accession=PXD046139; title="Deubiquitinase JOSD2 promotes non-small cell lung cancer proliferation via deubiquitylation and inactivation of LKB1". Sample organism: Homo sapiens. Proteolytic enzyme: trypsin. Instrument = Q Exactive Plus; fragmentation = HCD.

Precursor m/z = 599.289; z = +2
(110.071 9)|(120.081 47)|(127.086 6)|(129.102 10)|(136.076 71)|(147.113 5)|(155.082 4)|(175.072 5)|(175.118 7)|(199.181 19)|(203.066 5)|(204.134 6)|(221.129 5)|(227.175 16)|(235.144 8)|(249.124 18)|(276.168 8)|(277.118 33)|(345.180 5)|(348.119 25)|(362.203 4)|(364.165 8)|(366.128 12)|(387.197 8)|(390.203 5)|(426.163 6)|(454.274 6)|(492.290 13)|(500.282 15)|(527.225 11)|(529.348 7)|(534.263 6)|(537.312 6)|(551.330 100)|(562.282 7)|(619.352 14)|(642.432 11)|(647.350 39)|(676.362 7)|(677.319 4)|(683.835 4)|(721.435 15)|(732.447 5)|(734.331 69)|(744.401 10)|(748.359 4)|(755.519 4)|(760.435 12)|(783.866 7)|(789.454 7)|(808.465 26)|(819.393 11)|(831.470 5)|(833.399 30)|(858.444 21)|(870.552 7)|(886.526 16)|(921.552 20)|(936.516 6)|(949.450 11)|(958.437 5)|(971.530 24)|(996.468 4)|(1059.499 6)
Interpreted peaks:
* 175.118 = y1
* 949.450 = y7
* 249.124 = b2
* 221.129 = a2
* 120.081 = F immonium
ID: FTSC[Carbamidomethyl]DLLWR
Match confidence: leaning
Measured neutral mass: 1196.563 Da